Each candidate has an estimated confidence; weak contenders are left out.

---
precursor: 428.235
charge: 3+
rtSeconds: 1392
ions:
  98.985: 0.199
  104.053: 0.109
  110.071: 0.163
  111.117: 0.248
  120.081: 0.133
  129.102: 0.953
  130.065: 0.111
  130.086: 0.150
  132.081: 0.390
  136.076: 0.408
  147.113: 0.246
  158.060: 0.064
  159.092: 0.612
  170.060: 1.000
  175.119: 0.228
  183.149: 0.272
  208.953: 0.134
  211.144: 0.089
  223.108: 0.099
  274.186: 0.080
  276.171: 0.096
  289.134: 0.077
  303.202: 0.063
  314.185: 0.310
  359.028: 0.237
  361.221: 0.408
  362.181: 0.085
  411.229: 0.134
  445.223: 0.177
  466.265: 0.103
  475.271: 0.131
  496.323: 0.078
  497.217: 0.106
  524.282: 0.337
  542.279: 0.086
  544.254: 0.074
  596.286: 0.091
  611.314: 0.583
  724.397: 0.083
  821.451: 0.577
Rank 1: WFKPISYSVR
Confidence in the match: 99%
PTMs: none; Molecular formula: C63H91N15O14; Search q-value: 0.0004; Neutral mass: 1281.683 Da
Peak annotations: 120.081 = imm. F; 136.076 = imm. Y; 159.092 = imm. W; 175.119 = y1; 183.149 = int(PI-CO); 211.144 = int(PI); 274.186 = y2; 276.171 = int(FK); 361.221 = y3; 411.229 = y7++; 445.223 = b3-NH3; 524.282 = y4; 542.279 = b4-NH3; 611.314 = y5; 724.397 = y6; 821.451 = y7

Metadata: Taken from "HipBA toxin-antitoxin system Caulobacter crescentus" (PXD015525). Origin (species): Caulobacter vibrioides NA1000. Enzyme used for proteolysis: trypsin. Setup: Q Exactive, HCD.